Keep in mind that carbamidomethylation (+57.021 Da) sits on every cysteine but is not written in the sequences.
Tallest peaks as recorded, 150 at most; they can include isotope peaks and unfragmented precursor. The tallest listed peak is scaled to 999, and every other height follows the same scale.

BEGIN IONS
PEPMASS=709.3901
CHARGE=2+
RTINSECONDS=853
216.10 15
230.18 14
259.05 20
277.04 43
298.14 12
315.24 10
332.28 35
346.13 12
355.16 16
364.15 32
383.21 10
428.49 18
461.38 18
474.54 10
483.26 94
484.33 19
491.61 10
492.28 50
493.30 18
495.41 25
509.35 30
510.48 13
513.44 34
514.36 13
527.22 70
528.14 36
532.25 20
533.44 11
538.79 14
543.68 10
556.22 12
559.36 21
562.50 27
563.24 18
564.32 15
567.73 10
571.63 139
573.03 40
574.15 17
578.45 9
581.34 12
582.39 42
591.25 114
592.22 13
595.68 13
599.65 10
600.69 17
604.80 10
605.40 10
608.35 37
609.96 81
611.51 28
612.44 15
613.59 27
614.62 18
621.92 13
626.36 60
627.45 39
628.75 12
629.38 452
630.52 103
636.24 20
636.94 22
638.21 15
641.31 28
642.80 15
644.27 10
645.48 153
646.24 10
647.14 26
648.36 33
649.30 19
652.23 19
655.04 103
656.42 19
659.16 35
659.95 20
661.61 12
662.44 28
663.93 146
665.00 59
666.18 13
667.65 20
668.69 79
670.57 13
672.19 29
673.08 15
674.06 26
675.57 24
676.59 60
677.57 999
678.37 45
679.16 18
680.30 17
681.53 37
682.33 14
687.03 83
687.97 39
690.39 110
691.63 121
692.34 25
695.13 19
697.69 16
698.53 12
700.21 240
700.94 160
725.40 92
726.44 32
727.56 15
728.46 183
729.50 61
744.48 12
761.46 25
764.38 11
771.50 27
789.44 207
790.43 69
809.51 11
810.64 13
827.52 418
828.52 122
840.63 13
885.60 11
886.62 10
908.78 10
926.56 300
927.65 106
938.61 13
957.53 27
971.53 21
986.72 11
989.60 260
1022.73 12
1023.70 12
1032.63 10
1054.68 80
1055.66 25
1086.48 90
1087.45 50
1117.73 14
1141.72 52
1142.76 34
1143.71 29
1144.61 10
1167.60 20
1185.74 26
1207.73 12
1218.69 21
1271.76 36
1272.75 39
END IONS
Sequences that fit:
* M(ox)ESKVVVPAEGKK - confident, 99%
Elemental formula: C61H108N16O20S
Precursor error: +0.7 ppm
Intensity explained: 42%
Bond coverage: 10 of 12
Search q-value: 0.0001
Precursor neutral mass: 1416.766 Da
Order not shown by the fragments: M1-E2, G11-K12
Peaks accounted for: y6 = 629.38, y8 = 827.52, y9 = 926.56, parent-H2O 2+ = 700.21, b7 = 789.44, y7 = 728.46, y11 2+ = 571.63, y8 isotope = 828.52, b5 = 591.25, b6 = 690.39, y9 isotope = 927.65, y6 isotope = 630.52, b10 = 1086.48, y10 = 1054.68, b7 isotope = 790.43, y7 isotope = 729.50, y11 = 1141.72, b4 = 492.28, b10 isotope = 1087.45, b2 = 277.04, b12 = 1271.76, y3 = 332.28, y11 isotope = 1142.76, b3 = 364.15, b7-H2O = 771.50, b9 = 957.53, a7 = 761.46, y10 isotope = 1055.66, y5 = 532.25, b4 isotope = 493.30, b5 isotope = 592.22

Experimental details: Proteins were cut into peptides with trypsin. Instrument used: LTQ Orbitrap Elite. Fragmentation used: CID. Fragments were measured at unit resolution, so match them within 0.5 m/z.